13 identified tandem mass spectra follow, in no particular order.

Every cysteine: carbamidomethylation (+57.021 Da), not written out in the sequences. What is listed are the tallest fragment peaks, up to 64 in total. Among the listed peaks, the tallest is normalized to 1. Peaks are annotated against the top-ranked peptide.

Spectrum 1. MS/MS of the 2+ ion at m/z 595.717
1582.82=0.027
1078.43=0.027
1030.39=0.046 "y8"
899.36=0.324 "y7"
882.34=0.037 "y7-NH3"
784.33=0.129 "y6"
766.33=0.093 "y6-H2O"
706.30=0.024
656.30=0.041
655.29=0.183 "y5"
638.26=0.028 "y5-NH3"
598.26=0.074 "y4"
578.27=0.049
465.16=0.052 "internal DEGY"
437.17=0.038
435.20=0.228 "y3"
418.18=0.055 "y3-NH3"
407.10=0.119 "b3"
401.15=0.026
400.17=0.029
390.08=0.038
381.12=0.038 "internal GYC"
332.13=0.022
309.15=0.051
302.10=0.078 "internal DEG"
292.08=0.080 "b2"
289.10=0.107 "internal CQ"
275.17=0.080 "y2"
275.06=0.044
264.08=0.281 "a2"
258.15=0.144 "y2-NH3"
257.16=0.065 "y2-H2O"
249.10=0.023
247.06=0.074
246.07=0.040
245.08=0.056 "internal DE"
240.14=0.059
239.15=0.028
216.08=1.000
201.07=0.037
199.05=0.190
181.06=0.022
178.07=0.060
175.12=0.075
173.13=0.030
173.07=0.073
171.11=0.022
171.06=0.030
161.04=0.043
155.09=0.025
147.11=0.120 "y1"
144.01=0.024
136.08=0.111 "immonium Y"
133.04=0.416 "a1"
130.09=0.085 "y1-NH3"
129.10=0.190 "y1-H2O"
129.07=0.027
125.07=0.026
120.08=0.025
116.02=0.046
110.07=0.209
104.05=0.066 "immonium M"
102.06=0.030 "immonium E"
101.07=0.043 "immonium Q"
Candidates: {"CMDEGYCQK": 0.99}
Matched intensity: 56%
Protein: Progranulin (Grn, P23785)

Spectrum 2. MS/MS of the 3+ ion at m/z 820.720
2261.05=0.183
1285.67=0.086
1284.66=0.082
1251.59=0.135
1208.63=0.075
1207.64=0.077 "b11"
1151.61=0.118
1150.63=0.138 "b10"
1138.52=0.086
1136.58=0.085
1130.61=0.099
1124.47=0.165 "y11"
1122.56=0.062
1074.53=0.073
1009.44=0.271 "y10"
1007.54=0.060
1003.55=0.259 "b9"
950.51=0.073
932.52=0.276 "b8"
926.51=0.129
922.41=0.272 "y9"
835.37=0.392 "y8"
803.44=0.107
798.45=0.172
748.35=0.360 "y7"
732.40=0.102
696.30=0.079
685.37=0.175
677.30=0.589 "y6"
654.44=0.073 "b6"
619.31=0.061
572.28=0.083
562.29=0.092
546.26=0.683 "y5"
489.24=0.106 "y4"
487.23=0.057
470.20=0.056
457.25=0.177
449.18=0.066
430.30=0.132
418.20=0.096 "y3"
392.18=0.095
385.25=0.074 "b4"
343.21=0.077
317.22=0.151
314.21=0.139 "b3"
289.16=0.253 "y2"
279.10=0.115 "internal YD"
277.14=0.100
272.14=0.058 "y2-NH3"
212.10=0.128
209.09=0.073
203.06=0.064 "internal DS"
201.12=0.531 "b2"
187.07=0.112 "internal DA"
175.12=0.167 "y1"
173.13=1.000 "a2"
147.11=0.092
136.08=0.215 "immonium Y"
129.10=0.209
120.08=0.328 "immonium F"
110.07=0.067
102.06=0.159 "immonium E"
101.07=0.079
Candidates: {"TVLAIRYDAFGEDSSSAMGAENR": 0.99}
Matched intensity: 65%
Protein: Nucleolar protein 58 (Nop58, Q9QZ86)

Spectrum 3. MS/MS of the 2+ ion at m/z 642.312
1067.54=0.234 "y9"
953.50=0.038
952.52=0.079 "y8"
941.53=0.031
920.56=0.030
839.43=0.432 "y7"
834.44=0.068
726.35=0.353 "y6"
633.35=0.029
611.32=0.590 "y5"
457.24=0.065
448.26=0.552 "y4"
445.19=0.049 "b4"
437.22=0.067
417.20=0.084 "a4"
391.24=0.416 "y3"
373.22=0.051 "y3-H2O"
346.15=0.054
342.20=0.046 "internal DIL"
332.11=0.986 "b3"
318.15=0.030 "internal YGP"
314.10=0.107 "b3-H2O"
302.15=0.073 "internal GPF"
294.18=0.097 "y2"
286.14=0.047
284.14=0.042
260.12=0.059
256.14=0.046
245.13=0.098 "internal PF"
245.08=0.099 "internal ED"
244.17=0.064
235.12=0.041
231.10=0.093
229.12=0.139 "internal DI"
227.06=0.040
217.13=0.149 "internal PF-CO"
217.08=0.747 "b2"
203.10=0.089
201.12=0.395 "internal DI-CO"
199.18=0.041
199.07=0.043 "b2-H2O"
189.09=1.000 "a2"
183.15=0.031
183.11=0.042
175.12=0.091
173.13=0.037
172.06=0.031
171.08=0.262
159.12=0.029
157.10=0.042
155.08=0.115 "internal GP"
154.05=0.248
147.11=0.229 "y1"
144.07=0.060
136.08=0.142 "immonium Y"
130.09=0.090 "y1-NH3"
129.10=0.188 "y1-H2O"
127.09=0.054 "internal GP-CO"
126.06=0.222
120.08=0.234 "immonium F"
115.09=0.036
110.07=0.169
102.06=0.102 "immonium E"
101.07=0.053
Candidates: {"SEDILDYGPFK": 0.99}
Matched intensity: 78%
Protein: Dolichyl-diphosphooligosaccharide--protein glycosyltransferase subunit 1 (Rpn1, P07153)

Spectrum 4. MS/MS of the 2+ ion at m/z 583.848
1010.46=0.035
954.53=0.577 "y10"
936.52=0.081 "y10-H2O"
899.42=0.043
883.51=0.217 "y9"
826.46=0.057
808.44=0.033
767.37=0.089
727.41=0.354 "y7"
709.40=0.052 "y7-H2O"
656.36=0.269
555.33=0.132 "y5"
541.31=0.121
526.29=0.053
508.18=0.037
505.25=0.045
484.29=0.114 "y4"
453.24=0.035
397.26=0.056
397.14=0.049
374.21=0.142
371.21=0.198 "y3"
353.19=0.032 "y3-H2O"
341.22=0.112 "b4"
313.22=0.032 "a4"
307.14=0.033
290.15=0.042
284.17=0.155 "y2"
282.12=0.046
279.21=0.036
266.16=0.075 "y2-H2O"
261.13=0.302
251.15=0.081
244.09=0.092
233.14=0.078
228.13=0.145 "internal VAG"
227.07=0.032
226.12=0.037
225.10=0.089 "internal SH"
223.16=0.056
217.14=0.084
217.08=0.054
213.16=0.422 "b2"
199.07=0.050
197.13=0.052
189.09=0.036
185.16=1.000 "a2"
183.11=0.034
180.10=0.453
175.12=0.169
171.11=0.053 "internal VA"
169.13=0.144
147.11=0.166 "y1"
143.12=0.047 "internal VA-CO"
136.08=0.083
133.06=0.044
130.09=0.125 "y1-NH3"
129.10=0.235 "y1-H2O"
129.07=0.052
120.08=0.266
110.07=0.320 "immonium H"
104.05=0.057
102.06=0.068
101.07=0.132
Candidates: {"LVAGVATALSHK": 0.99}
Matched intensity: 56%

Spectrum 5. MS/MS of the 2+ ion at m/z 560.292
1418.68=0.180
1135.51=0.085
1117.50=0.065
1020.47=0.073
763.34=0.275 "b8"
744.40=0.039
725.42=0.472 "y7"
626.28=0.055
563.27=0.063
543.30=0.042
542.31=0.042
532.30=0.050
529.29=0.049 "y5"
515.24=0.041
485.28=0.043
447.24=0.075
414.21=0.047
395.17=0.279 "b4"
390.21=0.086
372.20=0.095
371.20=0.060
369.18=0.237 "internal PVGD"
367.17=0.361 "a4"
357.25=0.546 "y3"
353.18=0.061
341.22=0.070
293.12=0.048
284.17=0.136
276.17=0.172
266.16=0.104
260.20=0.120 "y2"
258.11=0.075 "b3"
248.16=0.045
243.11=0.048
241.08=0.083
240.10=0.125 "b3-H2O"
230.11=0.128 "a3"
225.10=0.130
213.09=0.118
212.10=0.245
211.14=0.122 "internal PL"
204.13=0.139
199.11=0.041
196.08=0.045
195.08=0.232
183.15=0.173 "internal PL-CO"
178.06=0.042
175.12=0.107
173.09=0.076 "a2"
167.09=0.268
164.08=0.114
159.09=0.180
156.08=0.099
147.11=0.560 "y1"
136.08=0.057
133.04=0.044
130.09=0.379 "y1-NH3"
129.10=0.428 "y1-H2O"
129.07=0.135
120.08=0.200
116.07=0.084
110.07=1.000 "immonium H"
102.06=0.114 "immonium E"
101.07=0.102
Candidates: {"AEGHPVGDPLK": 0.99}
Matched intensity: 56%
Protein: Leucine-rich PPR motif-containing protein, mitochondrial (Lrpprc, Q5SGE0)

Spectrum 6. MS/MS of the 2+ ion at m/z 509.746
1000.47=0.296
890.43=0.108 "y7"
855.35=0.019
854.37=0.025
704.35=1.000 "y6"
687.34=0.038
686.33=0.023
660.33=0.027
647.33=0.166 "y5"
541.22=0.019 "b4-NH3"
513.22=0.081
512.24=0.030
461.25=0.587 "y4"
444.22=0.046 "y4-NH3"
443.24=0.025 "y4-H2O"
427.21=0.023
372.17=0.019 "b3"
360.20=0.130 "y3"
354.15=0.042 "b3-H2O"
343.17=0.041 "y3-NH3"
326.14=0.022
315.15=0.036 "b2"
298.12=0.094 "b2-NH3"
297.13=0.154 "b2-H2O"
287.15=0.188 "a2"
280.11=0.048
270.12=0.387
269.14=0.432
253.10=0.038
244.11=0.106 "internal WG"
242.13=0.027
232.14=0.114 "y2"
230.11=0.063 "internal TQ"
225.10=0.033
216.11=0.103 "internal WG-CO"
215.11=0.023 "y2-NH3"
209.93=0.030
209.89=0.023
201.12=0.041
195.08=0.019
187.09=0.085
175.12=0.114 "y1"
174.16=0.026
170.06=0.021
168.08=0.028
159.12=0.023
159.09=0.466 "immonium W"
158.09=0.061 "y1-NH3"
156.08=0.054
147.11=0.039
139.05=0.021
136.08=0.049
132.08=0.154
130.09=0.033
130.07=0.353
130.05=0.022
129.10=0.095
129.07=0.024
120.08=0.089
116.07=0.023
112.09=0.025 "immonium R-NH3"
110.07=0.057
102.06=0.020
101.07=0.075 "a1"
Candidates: {"QWGWTQGR": 0.99}
Matched intensity: 57%

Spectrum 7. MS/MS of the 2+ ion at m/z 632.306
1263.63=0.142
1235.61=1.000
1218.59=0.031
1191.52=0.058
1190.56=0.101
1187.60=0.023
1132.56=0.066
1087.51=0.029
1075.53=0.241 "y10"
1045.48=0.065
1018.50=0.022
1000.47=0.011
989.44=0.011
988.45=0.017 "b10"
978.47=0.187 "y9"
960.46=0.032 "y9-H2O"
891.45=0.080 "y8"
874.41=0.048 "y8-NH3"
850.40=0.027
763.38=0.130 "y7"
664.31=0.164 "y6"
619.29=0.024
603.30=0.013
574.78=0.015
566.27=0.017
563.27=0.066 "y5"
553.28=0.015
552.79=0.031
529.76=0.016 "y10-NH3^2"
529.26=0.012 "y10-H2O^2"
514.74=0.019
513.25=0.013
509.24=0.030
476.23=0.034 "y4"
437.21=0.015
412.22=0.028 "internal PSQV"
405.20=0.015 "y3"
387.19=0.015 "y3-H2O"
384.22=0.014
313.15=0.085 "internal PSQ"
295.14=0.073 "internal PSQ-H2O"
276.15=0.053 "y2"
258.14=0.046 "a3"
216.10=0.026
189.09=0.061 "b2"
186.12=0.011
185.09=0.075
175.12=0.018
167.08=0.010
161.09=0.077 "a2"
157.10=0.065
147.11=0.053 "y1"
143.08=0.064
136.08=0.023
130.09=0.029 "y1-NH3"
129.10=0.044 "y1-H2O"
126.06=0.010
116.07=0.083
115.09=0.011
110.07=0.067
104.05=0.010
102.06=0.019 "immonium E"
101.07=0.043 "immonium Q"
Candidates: {"STPSQVTSAEEK": 0.99}
Matched intensity: 42%

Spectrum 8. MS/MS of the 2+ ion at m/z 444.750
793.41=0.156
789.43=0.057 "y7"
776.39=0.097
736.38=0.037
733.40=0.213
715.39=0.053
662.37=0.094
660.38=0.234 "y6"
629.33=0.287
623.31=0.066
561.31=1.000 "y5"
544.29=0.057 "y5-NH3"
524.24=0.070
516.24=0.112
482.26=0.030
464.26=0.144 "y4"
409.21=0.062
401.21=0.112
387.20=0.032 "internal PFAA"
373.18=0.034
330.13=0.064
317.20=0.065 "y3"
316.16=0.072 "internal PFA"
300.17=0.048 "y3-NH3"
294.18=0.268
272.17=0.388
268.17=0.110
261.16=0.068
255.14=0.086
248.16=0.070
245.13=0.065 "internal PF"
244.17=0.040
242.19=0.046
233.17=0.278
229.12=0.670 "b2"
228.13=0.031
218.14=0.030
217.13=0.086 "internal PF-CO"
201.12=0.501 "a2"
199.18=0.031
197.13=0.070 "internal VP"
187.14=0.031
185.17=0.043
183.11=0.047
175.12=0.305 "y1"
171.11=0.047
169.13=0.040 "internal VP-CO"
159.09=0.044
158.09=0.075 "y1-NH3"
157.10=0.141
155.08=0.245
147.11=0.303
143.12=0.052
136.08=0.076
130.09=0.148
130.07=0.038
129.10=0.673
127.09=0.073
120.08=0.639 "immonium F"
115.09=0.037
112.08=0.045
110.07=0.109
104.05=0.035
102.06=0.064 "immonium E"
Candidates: {"VEVPFAAR": 0.99}
Matched intensity: 45%

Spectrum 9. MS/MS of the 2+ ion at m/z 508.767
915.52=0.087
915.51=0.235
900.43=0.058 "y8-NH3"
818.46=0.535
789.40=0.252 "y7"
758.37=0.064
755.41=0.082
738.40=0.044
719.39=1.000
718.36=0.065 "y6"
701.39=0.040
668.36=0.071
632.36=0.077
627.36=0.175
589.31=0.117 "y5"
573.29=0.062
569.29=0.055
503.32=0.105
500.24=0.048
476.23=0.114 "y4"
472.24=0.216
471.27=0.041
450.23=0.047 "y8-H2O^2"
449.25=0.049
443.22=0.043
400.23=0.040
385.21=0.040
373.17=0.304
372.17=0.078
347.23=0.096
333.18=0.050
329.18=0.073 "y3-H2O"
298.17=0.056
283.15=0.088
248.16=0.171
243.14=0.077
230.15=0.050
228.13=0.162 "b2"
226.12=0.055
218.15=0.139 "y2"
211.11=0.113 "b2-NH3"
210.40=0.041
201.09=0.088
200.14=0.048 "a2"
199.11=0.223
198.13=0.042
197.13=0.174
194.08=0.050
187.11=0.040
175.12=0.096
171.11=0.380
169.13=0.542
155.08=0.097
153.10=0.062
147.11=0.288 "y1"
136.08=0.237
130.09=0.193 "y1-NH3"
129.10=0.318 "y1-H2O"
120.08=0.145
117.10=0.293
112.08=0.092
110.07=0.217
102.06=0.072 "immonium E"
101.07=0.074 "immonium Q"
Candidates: {"VQAELEEAK": 0.99}
Matched intensity: 23%
Protein: Lamin B2 (Lmnb2, D3ZLC1)

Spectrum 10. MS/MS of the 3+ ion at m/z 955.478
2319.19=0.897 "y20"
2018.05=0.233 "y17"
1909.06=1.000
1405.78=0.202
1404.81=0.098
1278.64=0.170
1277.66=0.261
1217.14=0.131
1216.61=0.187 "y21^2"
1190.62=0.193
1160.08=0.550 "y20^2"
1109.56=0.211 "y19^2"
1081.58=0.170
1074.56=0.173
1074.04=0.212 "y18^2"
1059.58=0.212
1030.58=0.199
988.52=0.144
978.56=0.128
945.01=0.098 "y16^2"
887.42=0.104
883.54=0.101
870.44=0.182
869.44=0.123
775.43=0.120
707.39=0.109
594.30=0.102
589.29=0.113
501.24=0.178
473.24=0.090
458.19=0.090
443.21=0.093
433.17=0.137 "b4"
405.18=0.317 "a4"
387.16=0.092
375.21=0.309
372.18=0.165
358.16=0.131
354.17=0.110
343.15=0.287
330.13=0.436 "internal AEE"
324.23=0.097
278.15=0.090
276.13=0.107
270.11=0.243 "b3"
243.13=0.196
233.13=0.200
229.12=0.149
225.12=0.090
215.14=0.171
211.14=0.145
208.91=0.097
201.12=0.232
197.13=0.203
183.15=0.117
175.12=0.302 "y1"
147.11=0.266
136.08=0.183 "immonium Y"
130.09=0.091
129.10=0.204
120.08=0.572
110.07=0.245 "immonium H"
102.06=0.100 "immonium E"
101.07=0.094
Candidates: {"DGPYITAEEAVAVYTTTVHWLESRR": 0.90}
Matched intensity: 33%
Protein: Pre-mRNA-processing-splicing factor 8 (Prpf8, G3V6H2)

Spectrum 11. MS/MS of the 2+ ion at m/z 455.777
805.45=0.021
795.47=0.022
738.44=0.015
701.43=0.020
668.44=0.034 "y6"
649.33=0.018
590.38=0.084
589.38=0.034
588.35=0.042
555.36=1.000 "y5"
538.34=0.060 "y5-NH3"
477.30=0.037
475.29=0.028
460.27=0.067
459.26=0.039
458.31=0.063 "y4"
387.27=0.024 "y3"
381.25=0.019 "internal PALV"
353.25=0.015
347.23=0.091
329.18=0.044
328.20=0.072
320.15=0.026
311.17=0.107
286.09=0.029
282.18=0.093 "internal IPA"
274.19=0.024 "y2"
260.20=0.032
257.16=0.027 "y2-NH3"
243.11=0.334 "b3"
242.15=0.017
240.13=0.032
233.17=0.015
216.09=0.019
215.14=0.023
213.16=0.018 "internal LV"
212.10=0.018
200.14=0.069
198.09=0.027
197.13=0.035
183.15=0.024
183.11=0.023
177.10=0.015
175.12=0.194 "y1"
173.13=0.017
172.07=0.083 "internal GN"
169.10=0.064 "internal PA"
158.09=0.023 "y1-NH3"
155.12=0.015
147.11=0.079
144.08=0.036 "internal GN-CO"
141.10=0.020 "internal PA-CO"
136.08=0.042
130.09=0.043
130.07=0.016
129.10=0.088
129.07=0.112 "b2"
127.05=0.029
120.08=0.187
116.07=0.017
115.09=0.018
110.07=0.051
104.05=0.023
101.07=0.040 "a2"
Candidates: {"AGNIPALVR": 0.99}
Matched intensity: 56%
Protein: Exportin-2 (Cse1l, A0ABK0L107)

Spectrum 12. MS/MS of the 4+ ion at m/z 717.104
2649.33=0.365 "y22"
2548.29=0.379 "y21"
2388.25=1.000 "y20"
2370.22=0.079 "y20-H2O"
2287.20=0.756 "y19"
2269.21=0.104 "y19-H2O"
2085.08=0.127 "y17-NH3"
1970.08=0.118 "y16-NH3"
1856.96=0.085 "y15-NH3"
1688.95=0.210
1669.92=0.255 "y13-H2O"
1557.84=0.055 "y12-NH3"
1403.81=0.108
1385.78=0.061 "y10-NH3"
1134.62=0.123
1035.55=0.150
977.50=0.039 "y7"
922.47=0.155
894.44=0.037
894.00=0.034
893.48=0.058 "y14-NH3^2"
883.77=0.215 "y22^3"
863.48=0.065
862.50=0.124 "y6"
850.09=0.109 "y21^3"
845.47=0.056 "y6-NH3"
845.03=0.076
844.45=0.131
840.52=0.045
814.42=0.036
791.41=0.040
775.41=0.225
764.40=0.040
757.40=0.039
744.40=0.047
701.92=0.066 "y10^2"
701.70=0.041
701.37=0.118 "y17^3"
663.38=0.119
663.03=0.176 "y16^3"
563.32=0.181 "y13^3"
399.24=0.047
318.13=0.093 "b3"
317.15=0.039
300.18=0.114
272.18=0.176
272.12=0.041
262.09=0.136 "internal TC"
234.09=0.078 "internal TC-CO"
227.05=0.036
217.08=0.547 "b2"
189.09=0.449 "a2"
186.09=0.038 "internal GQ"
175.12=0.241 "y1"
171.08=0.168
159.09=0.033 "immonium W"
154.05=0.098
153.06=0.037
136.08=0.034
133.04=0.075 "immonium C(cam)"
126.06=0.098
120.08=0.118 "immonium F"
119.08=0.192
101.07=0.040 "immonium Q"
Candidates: {"SETCTGQDLADLGDRLRDWFQLLR": 0.90}
Matched intensity: 69%
Protein: SPARC/osteonectin, cwcv and kazal like domains proteoglycan 2 (Spock2, A0ABK0M3A9)

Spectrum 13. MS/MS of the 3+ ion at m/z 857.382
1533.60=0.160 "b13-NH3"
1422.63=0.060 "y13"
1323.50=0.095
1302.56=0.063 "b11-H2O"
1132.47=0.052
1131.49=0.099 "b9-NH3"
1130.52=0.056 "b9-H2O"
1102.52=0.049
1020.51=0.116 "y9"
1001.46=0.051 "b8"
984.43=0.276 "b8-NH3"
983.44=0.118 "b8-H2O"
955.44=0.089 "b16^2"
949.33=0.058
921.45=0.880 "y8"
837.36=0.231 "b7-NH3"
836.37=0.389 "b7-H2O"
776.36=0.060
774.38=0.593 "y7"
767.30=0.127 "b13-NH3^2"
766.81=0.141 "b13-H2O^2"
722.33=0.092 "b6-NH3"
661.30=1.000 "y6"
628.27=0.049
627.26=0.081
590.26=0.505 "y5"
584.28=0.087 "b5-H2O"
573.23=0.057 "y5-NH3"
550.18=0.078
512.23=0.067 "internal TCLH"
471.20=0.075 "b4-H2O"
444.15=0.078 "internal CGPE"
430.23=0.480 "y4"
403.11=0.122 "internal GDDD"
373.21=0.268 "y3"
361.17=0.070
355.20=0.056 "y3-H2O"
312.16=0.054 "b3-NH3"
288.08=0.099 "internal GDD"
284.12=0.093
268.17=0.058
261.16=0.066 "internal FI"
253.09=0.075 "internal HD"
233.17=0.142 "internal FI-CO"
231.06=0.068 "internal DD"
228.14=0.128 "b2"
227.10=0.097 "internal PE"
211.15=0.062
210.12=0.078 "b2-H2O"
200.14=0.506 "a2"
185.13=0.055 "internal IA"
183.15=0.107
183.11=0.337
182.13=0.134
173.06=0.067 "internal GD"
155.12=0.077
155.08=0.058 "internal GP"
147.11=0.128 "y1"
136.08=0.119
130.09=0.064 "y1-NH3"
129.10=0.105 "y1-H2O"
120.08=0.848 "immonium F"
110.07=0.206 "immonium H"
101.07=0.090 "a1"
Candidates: {"QVTCLHDFFGDDDVFIACGPEK": 0.99}
Matched intensity: 85%
Protein: Neuronal migration protein doublecortin (Dcx, Q9ESI7)

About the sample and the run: The sample material stems from Rattus norvegicus. Neurons lysed in NP-40 buffer; overnight immunoprecipitation with anti-PRG1 or IgG isotype control, protein A/G beads, Laemmli elution, SDS-PAGE; LC-MS/MS on Q Exactive HF-X. Proteolytic enzyme: trypsin. Recorded on Q Exactive HF-X. Fragment peaks have been charge-reduced to 1+ wherever their charge could be determined.